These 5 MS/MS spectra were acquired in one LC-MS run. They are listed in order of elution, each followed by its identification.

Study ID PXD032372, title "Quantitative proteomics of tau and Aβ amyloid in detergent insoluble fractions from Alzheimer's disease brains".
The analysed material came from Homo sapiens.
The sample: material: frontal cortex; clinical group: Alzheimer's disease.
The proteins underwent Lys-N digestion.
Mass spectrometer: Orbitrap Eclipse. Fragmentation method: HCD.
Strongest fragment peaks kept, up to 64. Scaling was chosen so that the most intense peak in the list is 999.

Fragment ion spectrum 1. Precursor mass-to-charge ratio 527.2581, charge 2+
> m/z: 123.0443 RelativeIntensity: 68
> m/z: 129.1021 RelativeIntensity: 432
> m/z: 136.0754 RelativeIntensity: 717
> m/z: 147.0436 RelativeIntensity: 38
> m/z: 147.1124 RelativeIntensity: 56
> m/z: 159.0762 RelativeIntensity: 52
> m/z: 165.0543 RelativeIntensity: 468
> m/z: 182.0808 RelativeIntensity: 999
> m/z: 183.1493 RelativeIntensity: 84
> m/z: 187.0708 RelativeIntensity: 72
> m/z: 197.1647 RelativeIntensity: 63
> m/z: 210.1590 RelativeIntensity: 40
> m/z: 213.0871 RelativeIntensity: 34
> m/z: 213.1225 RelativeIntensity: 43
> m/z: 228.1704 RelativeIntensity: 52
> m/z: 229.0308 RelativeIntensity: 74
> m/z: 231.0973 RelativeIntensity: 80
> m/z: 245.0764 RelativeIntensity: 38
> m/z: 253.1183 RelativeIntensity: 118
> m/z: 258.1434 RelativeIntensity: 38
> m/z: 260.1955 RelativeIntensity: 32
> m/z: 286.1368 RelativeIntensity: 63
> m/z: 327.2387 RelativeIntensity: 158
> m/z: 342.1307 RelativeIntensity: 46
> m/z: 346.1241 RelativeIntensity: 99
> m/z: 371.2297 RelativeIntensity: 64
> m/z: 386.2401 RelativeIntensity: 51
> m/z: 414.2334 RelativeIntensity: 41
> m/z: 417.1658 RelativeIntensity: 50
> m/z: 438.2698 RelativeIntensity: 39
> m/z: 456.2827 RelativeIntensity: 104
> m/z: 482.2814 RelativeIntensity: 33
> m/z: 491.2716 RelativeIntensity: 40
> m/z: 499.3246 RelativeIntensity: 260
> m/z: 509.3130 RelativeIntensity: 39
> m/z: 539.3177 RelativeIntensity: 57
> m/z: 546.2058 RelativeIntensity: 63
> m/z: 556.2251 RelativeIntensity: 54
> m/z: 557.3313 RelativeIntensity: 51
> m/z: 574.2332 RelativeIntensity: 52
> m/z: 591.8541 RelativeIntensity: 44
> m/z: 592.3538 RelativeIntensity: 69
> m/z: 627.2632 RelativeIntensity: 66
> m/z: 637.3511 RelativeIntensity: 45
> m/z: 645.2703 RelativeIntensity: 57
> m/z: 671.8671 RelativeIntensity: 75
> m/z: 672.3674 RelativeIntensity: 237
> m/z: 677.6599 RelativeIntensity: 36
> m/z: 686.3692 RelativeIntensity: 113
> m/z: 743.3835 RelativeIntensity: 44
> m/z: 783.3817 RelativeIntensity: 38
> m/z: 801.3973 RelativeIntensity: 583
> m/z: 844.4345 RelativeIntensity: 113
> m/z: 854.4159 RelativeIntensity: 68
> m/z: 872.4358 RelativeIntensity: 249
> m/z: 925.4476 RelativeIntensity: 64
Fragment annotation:
y1 +Y: 182.0808
y2 +A: 253.1183
b2 +KV: 228.1704
b3 +V: 327.2387
b4 +E: 456.2827
b5 +T: 557.3313
b6 +E: 686.3692
b7 +D: 801.3973
b8 +A: 872.4358
b2-H2O: 210.1590
b4-H2O: 438.2698
b5-H2O: 539.3177
b7-H2O: 783.3817
a8: 844.4345
internal DA-CO: 159.0762
internal DA: 187.0708
internal ET-H2O: 213.0871
internal ET: 231.0973
internal ED: 245.0764
internal TED: 346.1241
imm(Y): 136.0754
Assignment: KVVETEDAY, probability 0.99

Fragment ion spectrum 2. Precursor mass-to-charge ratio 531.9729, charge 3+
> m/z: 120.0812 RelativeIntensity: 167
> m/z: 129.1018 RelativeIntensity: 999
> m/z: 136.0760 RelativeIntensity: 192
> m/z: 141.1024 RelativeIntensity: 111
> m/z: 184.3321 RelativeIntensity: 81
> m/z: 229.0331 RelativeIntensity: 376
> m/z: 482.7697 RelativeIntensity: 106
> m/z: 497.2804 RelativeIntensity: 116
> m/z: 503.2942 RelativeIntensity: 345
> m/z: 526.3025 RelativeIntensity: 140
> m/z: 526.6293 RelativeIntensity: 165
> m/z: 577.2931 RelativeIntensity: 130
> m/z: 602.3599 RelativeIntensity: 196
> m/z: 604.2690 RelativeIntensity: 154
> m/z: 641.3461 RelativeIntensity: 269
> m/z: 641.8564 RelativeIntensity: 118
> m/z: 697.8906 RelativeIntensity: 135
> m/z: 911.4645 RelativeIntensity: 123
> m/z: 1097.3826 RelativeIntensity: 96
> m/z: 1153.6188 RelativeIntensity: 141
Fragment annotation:
y4: 503.2942
y5 +V: 602.3599
y8 +GDH: 911.4645
y10(2+) +EL: 577.2931
y11(2+) +K: 641.3461
y12(2+) +I: 697.8906
parent-NH3(3+): 526.3025
Assignment: KAIKELGDHVTNLR, probability 0.90

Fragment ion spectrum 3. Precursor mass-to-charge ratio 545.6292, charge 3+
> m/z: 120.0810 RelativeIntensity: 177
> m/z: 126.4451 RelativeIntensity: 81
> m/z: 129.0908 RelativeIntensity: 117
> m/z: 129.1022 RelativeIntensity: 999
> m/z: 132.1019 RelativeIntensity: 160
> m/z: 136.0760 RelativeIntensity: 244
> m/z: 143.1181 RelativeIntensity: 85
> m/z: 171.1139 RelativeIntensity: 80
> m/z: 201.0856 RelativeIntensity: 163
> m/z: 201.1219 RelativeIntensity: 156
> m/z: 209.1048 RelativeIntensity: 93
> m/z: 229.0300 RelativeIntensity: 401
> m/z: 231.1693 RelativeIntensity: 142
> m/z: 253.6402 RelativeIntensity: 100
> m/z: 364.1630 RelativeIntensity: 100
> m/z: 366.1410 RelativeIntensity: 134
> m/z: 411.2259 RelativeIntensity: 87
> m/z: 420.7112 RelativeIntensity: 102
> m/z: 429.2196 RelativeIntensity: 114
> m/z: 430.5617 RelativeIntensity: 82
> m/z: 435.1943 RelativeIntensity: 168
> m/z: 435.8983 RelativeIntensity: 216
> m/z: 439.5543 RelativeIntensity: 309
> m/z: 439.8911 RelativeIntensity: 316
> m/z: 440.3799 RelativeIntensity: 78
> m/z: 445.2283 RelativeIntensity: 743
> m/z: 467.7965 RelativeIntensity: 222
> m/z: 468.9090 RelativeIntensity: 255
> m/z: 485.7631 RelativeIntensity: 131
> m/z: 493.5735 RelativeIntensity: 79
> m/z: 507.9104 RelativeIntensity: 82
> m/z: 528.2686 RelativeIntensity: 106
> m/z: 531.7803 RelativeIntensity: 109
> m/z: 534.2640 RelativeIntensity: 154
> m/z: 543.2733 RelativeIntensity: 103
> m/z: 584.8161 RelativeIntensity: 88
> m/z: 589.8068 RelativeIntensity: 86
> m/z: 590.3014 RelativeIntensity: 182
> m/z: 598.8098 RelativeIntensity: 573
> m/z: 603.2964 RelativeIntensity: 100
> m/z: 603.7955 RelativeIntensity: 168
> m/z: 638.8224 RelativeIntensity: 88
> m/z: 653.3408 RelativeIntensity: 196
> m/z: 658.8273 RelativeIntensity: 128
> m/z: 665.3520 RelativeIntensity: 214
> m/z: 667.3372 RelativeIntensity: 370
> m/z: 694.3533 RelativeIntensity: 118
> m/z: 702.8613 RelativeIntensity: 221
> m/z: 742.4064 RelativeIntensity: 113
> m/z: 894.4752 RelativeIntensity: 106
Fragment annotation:
y1 +L: 132.1019
y2 +V: 231.1693
y6: 665.3520
b7: 742.4064
b8(2+) +D: 429.2196
b9(2+) +L: 485.7631
b11(2+) +PE: 598.8098
b12(2+) +H: 667.3372
b13(2+) +A: 702.8613
b4-NH3: 411.2259
b8-NH3(2+): 420.7112
b11-H2O(2+): 589.8068
b11-NH3(2+): 590.3014
b12-NH3(2+): 658.8273
internal PEH: 364.1630
internal PEHA: 435.1943
internal PEHAV: 534.2640
Assignment: KAEVEGKDLPEHAVL, probability 0.99

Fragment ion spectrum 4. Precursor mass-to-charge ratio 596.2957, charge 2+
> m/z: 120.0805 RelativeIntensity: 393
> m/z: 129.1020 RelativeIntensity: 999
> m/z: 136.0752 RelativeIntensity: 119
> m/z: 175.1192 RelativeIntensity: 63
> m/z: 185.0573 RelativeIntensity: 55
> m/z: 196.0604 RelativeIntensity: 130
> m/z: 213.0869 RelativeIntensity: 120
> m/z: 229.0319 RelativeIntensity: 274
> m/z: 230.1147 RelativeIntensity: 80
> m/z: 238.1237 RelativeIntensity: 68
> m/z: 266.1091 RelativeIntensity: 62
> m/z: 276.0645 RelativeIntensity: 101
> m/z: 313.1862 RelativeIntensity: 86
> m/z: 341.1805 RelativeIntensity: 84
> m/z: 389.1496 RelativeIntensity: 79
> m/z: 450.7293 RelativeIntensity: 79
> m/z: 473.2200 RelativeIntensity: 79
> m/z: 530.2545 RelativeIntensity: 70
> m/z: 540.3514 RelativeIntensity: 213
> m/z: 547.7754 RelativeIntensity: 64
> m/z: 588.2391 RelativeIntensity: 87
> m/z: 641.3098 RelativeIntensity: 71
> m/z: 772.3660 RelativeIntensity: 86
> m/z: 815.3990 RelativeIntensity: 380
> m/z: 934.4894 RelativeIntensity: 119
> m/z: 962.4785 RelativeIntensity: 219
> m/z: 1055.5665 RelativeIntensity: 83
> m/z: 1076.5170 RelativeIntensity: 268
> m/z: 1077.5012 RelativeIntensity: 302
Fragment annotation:
y2 +NP: 230.1147
b5: 540.3514
b7 +C(cam)D: 815.3990
b8 +F: 962.4785
b9 +N: 1076.5170
y2-NH3: 213.0869
b8-NH3(2+): 473.2200
b9-NH3(2+): 530.2545
a8: 934.4894
internal AQL: 313.1862
internal LC(cam)D: 389.1496
imm(F): 120.0805
Assignment: KVAQLC(cam)DFNP, probability 0.90

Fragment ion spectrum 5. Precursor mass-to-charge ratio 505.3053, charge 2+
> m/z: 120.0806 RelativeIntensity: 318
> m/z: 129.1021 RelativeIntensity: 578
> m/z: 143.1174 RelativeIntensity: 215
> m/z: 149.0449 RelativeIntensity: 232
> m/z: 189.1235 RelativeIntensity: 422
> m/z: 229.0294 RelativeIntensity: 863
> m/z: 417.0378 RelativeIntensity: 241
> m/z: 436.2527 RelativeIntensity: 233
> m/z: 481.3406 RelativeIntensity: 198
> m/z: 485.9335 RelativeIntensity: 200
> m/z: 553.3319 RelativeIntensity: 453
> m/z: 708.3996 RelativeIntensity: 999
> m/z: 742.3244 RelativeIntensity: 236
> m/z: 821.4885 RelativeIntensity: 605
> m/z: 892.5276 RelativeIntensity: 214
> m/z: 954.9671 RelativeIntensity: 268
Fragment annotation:
y2 +AV: 189.1235
y6: 553.3319
b7: 708.3996
b8 +L: 821.4885
b9 +A: 892.5276
internal PPGLA: 436.2527
Assignment: KQSLPPGLAV, probability 0.90